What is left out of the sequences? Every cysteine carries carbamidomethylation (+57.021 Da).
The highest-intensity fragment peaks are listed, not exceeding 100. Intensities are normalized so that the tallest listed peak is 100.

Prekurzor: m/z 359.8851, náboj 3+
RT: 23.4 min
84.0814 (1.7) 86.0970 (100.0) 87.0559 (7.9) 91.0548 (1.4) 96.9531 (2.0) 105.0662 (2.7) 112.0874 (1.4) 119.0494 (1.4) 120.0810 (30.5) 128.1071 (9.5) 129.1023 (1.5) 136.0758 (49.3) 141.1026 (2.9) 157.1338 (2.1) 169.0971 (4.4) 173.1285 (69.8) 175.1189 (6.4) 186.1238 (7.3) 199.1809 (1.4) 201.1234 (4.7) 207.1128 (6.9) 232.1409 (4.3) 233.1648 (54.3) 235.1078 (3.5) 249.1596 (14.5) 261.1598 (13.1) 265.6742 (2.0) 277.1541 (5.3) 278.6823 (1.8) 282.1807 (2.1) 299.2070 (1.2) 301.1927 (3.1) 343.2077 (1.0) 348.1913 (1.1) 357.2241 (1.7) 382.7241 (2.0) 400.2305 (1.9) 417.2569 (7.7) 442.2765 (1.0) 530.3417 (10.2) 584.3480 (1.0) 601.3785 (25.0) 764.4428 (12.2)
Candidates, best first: no reliable match
Neutral mass: 1076.633 Da

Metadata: The protease here was trypsin. Fragmented by HCD.